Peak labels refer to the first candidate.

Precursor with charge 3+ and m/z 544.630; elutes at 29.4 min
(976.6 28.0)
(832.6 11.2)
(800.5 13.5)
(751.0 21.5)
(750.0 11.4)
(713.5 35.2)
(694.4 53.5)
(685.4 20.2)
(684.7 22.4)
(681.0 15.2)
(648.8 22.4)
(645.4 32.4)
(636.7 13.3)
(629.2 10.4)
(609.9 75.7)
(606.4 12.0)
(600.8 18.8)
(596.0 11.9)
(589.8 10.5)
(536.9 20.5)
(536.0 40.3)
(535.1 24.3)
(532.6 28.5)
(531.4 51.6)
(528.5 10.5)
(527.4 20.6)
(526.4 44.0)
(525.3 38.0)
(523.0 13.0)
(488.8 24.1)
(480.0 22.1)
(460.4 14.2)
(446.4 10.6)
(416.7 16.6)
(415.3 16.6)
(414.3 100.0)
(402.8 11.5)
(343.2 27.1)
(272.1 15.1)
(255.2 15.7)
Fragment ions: y(2)-NH3+ (255.2) | y(2)+ (272.1) | y(3)+ (343.2) | y(4)+ (414.3) | y(4)+ iso1 (415.3) | b(7)++ (416.7) | b(8)++ (460.4) | b(9)-H2O++ (480.0) | b(9)++ (488.8) | y(5)-NH3+ (526.4) | y(5)-NH3+ iso1 (527.4) | b(11)++ (609.9) | b(12)++ (645.4) | b(13)++ (681.0) | y(13)++ (694.4) | y(7)+ (713.5) | y(14)++ (751.0) | y(8)+ (800.5) | b(7)+ (832.6) | b(9)+ (976.6)
Peptide call: MLGRFNLSGIEAAPR (near certain, 99%)
Chemical formula: C71H118N22O20S
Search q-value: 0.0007
Protein match: Chaperone protein DnaK (dnaK, Q4AAR4)
Species: Mesomycoplasma hyopneumoniae
Observed mass: 1630.868 Da

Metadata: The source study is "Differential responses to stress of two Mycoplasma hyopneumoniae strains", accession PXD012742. Organisms in this study: Mesomycoplasma hyopneumoniae J and Mesomycoplasma hyopneumoniae 7448. The study compares proteome responses to heat and oxidative stress between a pathogenic (7448) and a non-pathogenic (J) strain of Mycoplasma hyopneumoniae. Cultures of each strain were grown under control or stress conditions, with biological replicates each analysed twice by LC-MS/MS. Experimental condition: strain: 7448; treatment: control (no stress). Digest: trypsin. The fragmentation method was CID, and the measurements were made on LTQ Orbitrap Elite. The fragment scans are low resolution (about ±0.5 m/z).